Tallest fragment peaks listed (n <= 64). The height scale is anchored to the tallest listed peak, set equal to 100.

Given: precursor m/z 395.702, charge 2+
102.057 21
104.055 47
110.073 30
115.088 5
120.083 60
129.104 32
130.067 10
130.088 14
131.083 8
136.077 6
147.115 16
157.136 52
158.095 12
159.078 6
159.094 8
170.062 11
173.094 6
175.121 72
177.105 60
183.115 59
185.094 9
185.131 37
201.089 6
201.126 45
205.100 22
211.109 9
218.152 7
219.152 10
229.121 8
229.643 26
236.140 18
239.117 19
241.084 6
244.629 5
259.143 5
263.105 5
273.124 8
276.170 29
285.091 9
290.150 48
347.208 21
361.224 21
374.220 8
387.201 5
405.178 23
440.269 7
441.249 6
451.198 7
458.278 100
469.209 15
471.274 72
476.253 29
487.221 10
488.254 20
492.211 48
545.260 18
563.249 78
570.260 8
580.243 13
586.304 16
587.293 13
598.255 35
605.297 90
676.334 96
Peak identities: 175.121 (y1), 471.274 (y4), 177.105 (a2), 120.083 (immonium F), 205.100 (b2), 236.140 (y4++), 586.304 (y5), 158.095 (y1-NH3), 374.220 (y3)
Rank 1: GFDPAQR (0.95)
Calculated mass: 789.3770 Da
Explained intensity: 21%
Bond coverage: 4 of 6
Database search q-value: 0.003
Precursor neutral mass: 789.389 Da
Order not fixed by the main ion series: G1-F2, A5-Q6

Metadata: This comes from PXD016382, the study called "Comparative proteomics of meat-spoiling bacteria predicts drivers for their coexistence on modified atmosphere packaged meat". The sample: material: bacterial cells; medium: meat simulation medium; time: exponential growth phase. The sample was digested using trypsin. Spectra from Q Exactive HF-X, fragmentation method HCD.